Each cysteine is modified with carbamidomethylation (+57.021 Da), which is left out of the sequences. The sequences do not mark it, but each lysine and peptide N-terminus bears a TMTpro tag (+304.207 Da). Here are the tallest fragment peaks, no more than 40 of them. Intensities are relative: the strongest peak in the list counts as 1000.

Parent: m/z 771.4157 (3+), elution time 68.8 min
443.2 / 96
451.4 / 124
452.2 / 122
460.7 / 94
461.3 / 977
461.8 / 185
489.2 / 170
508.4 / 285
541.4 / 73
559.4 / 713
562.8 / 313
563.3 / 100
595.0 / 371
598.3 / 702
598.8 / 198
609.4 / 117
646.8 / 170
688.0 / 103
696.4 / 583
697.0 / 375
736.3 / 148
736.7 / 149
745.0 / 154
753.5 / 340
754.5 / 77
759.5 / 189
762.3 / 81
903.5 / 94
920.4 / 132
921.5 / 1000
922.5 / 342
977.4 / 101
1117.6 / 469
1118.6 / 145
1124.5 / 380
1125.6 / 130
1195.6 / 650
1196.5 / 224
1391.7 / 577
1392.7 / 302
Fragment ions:
451.4: y1
489.2: b7²⁺
508.4: y2
559.4: y9²⁺
562.8: b8²⁺
595.0: y10²⁺
598.3: b9²⁺
609.4: y3
646.8: b10²⁺
696.4: y4
697.0: y12²⁺
745.0: b12²⁺
753.5: y5
754.5: y5 M+1
920.4: b6
921.5: y7
922.5: y7 M+1
977.4: b7
1117.6: y9
1118.6: y9 M+1
1124.5: b8
1125.6: b8 M+1
1195.6: b9
1196.5: b9 M+1
1391.7: b11
ID: GDESNLGFAPVPAGSTGK
Posterior probability: 0.99
Calculated monoisotopic mass: 2311.2305 Da
Bond coverage: 12 of 17
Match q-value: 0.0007
Organism: Streptomyces formicae
Order taken from the database: G1-L6

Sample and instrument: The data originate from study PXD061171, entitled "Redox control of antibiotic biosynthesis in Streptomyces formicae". Biological source: Streptomyces formicae. Sample conditions: material: whole-cell biomass; medium: SFM agar; time: 5 days growth. Proteolysis was carried out with trypsin. The spectra come from Orbitrap Eclipse, and fragmentation was by CID. Low-resolution MS/MS; allow 0.5 m/z on fragment masses.